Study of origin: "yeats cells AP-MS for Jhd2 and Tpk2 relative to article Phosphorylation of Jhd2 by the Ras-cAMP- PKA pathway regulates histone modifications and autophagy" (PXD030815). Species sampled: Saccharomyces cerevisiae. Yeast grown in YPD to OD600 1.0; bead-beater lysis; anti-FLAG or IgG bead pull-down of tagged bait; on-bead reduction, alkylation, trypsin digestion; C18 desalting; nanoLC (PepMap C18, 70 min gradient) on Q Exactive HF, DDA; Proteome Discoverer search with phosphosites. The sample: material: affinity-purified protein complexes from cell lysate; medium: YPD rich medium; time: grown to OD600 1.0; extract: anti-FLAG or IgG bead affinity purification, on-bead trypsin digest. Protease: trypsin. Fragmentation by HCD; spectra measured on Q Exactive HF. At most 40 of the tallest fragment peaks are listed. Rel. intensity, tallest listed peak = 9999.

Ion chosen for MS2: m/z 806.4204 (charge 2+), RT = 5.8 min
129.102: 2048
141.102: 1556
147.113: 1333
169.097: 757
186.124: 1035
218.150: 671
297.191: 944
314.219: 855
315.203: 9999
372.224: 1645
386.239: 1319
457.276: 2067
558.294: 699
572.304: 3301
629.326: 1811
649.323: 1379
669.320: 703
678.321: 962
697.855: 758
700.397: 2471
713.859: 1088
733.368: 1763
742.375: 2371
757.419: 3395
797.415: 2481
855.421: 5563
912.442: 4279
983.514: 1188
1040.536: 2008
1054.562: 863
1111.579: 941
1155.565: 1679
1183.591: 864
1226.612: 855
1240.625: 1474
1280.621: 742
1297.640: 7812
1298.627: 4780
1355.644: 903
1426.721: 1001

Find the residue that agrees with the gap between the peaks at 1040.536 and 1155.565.
They sit 115.029 apart, and that matches aspartate (D) (residue mass 115.027).

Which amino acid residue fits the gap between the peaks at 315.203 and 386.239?
Gap: 71.036 | Match: alanine (A) | Residue mass: 71.037

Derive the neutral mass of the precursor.
1610.826 Da, where the mass equals 2 times (m/z − 1.00728).

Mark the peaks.
147.113 is y1, 218.150 is y2, 315.203 is y3, 386.239 is y4, 457.276 is y5, 572.304 is y6, 855.421 is y9, 983.514 is y10, 1054.562 is y11, 1183.591 is y12, 1298.627 is y13, 1426.721 is y14, 713.859 is y14(2+), 186.124 is b1, 314.219 is b2, 629.326 is b5, 757.419 is b6, 1040.536 is b9, 1155.565 is b10, 1297.640 is b12, 649.323 is b12(2+), 697.855 is b13(2+), 733.368 is b14(2+), 129.102 is y1-18, 669.320 is y7-18, 297.191 is b2-17, 1280.621 is b12-17, 797.415 is precursor-18(2+), 141.102 is PA-28 internal, 169.097 is PA internal

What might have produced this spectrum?
1) [Carbamidomethyl]-KKDEAKPADDAAPAK (0.85)
2) K[Carbamidomethyl]KDEAKPADDAAPAK (0.05)
The doubt is over which residue is modified.